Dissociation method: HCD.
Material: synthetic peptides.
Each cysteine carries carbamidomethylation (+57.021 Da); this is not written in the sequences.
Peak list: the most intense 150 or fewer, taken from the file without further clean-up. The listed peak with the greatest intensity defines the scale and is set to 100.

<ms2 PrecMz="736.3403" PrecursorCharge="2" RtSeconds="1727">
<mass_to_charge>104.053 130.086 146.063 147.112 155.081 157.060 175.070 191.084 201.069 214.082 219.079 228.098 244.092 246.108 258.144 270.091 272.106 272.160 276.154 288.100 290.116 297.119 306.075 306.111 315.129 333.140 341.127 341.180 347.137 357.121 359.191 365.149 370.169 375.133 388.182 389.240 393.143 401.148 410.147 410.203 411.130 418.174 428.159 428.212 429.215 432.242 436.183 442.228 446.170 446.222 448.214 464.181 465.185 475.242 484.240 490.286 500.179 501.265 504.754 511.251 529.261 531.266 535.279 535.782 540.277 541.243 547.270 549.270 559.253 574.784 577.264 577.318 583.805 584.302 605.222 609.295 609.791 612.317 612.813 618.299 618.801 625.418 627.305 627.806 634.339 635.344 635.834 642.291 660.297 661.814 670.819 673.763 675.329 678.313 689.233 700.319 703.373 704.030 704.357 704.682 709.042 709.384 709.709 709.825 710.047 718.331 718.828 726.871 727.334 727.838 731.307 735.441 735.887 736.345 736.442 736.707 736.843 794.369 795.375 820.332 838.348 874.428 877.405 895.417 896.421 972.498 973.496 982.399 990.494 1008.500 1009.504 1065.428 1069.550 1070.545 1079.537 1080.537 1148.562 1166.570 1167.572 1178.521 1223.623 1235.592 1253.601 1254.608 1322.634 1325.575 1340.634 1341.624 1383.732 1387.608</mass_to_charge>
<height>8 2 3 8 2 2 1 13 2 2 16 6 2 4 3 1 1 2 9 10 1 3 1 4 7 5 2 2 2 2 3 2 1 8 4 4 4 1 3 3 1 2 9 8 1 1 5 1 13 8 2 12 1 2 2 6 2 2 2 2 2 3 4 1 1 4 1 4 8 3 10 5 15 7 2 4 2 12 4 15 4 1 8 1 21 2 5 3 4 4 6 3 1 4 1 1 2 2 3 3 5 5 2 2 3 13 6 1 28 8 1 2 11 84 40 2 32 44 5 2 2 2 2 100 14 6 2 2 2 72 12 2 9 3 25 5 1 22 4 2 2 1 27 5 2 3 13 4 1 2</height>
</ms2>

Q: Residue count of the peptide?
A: 14 residues.

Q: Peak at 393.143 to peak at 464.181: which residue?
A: The gap amounts to 71.038; the matching residue is alanine (A) at residue mass 71.037.

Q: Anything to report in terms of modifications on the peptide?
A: The answer is no.

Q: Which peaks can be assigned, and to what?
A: 147.11 is y1, 276.15 is y2, 389.24 is y3, 490.29 is y4, 577.32 is y5, 634.34 is y6, 794.37 is y7, 895.42 is y8, 448.21 is y8^2, 1008.50 is y9, 504.75 is y9^2, 1079.54 is y10, 540.28 is y10^2, 1166.57 is y11, 1253.60 is y12, 627.31 is y12^2, 1340.63 is y13, 670.82 is y13^2, 219.08 is b2, 306.11 is b3, 393.14 is b4, 464.18 is b5, 577.26 is b6, 678.31 is b7, 838.35 is b8, 982.40 is b10, 1325.58 is b13, 130.09 is y1-17, 258.14 is y2-18, 877.41 is y8-18, 990.49 is y9-18, 531.27 is y10-18^2, 1148.56 is y11-18, 574.78 is y11-18^2, 1235.59 is y12-18, 618.30 is y12-18^2, 1322.63 is y13-18, 661.81 is y13-18^2, 201.07 is b2-18, 288.10 is b3-18, 375.13 is b4-18, 446.17 is b5-18, 559.25 is b6-18, 660.30 is b7-18, 820.33 is b8-18, 1065.43 is b11-18, 1178.52 is b12-18, 191.08 is a2, 365.15 is a4, 436.18 is a5, 549.27 is a6, 727.33 is precursor-18^2, 736.35 is precursor^2, 157.06 is internal-SS-18, 175.07 is internal-SS, 228.10 is internal-SSA-18, 246.11 is internal-SSA, 272.16 is internal-SAL, 333.14 is internal-SSSA, 359.19 is internal-SSAL, 104.05 is immonium M, 465.19 is b5 13C, 618.80 is y12-18^2 13C, 627.81 is y12^2 13C, 635.34 is y6 13C, 727.84 is precursor-18^2 13C, 736.84 is precursor^2 13C, 795.38 is y7 13C, 896.42 is y8 13C, 1009.50 is y9 13C, 1080.54 is y10 13C, 1167.57 is y11 13C, 1254.61 is y12 13C

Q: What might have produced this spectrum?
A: MSSSALTCGSTLEK [firm, 99%]

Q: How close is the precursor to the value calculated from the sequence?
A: The calculated m/z equals 736.3420; accordingly, the error equals -2.3 ppm.